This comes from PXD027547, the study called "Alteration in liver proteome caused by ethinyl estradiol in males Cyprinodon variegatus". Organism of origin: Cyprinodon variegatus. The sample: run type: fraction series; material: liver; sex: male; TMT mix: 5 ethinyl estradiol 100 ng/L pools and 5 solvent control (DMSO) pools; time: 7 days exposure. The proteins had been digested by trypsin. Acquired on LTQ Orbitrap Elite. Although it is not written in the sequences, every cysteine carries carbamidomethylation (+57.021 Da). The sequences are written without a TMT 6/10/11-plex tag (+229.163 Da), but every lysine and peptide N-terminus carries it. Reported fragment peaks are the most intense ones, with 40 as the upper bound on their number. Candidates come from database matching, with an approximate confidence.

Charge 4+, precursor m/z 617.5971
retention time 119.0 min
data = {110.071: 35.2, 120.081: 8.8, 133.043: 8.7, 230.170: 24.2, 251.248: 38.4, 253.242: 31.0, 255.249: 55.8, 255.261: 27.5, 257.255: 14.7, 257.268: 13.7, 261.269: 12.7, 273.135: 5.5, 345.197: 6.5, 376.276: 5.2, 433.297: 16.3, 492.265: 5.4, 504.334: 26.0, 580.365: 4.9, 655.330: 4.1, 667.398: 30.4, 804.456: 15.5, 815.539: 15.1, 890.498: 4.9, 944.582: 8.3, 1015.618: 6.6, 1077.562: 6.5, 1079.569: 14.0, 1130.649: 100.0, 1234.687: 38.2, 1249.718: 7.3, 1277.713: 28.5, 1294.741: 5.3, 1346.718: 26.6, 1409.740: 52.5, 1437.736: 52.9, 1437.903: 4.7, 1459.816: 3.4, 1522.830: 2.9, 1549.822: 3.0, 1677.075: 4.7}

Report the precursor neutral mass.
By the relation M = (m/z − 1.00728) × 4, M is 2466.359 Da.

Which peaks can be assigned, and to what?
376.28,y1 +K
433.30,y2 +G
504.33,y3 +A
667.40,y4 +Y
804.46,y5 +H
815.54,b3 +LKD
944.58,b4 +E
1015.62,b5 +A
1130.65,b6 +D
1277.71,b7 +F
1437.74,b8 +C
1249.72,a7
110.07,immonium H
120.08,immonium F
133.04,immonium C(cam)
230.17,cleaved tag

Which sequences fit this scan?
LKDEADFCIIHYAGK [99%]

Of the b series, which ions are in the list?
b3, b4, b5, b6, b7 and b8.

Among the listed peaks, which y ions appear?
y1, y2, y3, y4 and y5.